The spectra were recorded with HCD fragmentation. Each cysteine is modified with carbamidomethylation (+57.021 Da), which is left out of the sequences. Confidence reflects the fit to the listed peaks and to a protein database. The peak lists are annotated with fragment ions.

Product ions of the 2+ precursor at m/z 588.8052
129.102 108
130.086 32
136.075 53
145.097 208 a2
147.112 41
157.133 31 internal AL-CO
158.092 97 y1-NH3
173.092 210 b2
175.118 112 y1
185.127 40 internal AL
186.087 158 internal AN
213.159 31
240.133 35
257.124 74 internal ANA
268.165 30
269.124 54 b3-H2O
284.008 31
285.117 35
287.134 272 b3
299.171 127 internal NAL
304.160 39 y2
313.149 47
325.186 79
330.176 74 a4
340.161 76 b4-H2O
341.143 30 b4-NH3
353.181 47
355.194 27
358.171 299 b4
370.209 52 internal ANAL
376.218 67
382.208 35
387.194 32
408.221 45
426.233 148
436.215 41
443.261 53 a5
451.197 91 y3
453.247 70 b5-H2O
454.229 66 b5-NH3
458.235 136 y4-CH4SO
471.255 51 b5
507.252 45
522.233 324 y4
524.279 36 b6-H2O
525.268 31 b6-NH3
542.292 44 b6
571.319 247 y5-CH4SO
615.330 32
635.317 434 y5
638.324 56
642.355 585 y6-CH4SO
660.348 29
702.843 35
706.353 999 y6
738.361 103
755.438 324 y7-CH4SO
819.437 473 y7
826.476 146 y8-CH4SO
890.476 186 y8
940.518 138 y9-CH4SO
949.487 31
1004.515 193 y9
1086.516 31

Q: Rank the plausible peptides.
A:
1. TANALALAM[+15.9949]ER (confidence 99%)

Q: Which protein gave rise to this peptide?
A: Proteasome subunit beta type-6 (PSMB6, P28072), residues 190 to 200.